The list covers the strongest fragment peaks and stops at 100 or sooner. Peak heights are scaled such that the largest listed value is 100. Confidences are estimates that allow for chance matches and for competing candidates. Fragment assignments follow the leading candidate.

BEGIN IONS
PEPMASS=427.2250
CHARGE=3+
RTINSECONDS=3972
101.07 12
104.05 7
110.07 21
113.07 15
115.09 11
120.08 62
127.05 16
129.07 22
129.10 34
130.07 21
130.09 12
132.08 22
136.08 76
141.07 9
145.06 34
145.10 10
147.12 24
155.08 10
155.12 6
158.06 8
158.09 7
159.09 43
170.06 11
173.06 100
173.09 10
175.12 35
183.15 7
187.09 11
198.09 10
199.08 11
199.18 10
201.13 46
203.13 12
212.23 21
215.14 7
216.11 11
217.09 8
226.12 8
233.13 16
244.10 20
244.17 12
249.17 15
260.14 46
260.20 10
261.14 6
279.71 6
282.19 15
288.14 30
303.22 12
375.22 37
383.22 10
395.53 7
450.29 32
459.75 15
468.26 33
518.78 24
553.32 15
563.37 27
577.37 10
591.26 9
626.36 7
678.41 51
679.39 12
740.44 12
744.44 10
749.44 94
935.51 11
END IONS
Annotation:
y1: 175.12
y2: 303.22
y3: 450.29
y4: 563.37
y4++: 282.19
y5: 678.41
y6: 749.44
y6++: 375.22
y7: 935.51
y7++: 468.26
y8++: 518.78
b2: 173.06
b3: 244.10
y1-NH3: 158.09
y7-NH3++: 459.75
a2: 145.06
internal-GA-CO: 101.07
internal-GA: 129.07
internal-TW-CO: 260.14
internal-TW: 288.14
imm. F: 120.08
imm. W: 159.09
Leading candidate: DGATWADIFKR
Estimated probability: 0.99
Error: +13.6 ppm | Backbone bonds with an ion: 9 of 10 | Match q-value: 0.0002 | Source protein: Putative phospholipase B-like 2 (PLBD2, Q8NHP8) | Location: 358-368 | Protein's organism: Homo sapiens | Precursor neutral mass: 1278.653 Da | Specificity: one end was not made by the enzyme | Order not shown by the fragments: D1-G2

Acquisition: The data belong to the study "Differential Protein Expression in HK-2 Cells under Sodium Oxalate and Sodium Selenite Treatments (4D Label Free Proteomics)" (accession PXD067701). The sample under study is from Homo sapiens. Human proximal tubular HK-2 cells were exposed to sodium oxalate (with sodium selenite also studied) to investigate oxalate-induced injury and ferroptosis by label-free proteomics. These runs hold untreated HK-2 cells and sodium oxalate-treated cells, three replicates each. Sample conditions: strain: HK-2; material: cells. Proteins were proteolysed with trypsin. Instrument = Q Exactive; fragmentation = HCD.